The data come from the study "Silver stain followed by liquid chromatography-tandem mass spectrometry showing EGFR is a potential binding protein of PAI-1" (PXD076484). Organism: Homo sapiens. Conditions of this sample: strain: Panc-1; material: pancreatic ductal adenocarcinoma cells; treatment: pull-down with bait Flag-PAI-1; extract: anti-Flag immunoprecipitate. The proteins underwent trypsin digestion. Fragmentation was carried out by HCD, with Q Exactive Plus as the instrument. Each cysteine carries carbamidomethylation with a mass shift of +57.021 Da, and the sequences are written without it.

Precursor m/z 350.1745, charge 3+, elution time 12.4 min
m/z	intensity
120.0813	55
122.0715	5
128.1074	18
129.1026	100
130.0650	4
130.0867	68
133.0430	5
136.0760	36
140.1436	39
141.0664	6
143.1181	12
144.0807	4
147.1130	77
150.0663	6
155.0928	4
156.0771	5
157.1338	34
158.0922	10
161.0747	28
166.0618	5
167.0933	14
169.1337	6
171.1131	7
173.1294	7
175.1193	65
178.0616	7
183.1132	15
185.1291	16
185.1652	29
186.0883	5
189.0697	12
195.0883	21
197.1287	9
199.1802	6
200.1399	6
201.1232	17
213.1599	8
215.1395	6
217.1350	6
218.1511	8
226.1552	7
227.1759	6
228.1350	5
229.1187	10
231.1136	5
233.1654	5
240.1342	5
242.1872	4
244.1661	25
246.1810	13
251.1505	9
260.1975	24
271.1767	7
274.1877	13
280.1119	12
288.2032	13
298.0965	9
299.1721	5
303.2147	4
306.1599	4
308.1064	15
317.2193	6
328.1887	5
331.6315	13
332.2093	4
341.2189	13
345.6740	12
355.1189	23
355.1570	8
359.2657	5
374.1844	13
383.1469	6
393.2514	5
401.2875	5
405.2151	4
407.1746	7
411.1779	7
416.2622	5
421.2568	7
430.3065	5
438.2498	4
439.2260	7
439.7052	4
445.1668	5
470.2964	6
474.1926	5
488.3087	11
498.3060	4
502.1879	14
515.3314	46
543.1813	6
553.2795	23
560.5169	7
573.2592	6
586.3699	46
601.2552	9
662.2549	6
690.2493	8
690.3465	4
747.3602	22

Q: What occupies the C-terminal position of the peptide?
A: Lysine (K)

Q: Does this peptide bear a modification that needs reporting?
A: Modifications to report: none.

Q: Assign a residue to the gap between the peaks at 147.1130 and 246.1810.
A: The residue matching the gap of 99.0680 is valine (V), residue mass 99.0684.

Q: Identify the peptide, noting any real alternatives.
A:
1) LGMGHCFVK [very strong, 99%]

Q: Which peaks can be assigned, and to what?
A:
147.1130  y(1)
246.1810  y(2)
393.2514  y(3)
197.1287  y(3)²⁺
553.2795  y(4)
690.3465  y(5)
345.6740  y(5)²⁺
747.3602  y(6)
374.1844  y(6)²⁺
439.7052  y(7)²⁺
171.1131  b(2)
129.1026  y(1)-H2O
130.0867  y(1)-NH3
143.1181  a(2)
355.1189  internal-GHC
407.1746  internal-CFV
445.1668  internal-HCF
502.1879  internal-GHCF
120.0813  F immonium
133.0430  C(cam) immonium

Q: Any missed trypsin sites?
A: Missed cleavages: none.

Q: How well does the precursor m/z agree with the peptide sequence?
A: That is an error of +2.2 ppm, since the calculated m/z is 350.1737.